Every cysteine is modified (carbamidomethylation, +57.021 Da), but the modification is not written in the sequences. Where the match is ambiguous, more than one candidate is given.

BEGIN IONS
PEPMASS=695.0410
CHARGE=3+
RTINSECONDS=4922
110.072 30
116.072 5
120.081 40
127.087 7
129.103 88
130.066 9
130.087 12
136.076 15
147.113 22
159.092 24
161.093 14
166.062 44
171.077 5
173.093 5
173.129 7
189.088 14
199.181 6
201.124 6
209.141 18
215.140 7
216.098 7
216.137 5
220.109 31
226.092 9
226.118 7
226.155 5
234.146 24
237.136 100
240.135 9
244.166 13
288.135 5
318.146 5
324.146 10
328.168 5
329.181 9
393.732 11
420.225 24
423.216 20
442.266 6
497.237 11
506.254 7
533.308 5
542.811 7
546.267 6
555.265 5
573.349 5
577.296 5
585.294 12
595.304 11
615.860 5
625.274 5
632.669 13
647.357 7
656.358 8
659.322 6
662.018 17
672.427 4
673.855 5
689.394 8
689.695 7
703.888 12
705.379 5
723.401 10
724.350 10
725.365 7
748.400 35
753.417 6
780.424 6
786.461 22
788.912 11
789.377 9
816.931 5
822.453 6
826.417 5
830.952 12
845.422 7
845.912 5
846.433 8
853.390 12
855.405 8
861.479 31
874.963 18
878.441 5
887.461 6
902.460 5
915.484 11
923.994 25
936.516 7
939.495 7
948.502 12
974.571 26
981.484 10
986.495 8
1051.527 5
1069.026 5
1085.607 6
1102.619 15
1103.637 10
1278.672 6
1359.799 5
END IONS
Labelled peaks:
147.113  y1
234.146  y2
420.225  y3
533.308  y4
647.357  y5
748.400  y6
861.479  y7
974.571  y8
1102.619  y9
615.860  y10++
780.424  y13++
830.952  y14++
923.994  y15++
662.018  y16+++
237.136  b2
423.216  b3
595.304  b5
724.350  b6
853.390  b7
981.484  b8
555.265  b9++
129.103  y1-H2O
130.087  y1-NH3
216.137  y2-H2O
1085.607  y9-NH3
542.811  y9-H2O++
915.484  y15-NH3++
506.254  b4-H2O
577.296  b5-H2O
546.267  b9-H2O++
209.141  a2
173.093  internal TA
215.140  internal IT
216.098  internal TN
288.135  internal WT
324.146  internal HW
329.181  internal ITN
442.266  internal LITN
110.072  imm H
159.092  imm W
Peptide call: VHWTAEEKQLITNIWSK
Conf.: almost certain, 99%
Monoisotopic mass: 2082.0898 Da
Precursor mass error: +5.4 ppm
Explained intensity: 55%
Bonds covered: 16 of 16
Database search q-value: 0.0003
Species: Pogona vitticeps
Neutral mass: 2082.101 Da

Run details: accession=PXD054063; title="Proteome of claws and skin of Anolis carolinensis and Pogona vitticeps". The study's record names Anolis carolinensis and Pogona vitticeps. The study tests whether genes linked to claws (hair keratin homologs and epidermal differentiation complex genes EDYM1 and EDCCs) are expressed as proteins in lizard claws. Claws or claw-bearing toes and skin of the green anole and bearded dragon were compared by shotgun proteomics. Conditions of this sample: material: back skin. Proteolysis was carried out with trypsin. Acquired on Orbitrap Exploris 480 with HCD.